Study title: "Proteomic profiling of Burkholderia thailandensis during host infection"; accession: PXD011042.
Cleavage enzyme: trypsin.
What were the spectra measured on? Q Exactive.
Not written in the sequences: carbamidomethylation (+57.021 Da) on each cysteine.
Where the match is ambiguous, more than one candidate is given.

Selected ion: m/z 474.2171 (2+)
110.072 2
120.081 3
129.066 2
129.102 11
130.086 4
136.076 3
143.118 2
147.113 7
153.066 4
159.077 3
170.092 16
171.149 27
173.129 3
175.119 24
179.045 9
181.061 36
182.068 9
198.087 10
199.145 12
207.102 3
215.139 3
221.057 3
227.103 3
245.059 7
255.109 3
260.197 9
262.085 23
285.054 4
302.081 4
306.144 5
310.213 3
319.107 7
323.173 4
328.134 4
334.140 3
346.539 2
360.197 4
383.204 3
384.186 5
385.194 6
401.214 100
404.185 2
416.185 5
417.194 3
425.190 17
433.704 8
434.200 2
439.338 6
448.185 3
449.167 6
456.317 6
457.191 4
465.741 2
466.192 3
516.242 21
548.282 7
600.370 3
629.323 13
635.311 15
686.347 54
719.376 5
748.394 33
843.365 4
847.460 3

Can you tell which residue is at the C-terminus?
Arginine, symbol R.

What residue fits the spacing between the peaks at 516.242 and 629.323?
The step is 113.081; leucine or isoleucine (L/I) has residue mass 113.084 and matches it.

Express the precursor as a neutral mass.
The neutral mass is 946.420 Da, from (m/z − 1.00728) × 2.

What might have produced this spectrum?
NM(ox)GLDPER - very strong

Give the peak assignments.
175.119 y1, 198.087 b2-64, 227.103 int PE, 245.059 b2-17, 255.109 b3-64, 262.085 b2, 302.081 b3-17, 319.107 b3, 383.204 y3-18, 384.186 y3-17, 385.194 y7-64(2+), 401.214 y3, 417.194 y7(2+), 516.242 y4, 629.323 y5, 686.347 y6

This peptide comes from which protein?
Phenylalanine--tRNA ligase alpha subunit (pheS, Q2SVE2, Burkholderia thailandensis), residues 292 to 299.

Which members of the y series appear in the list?
y1, y3, y4, y5, y6 and y7.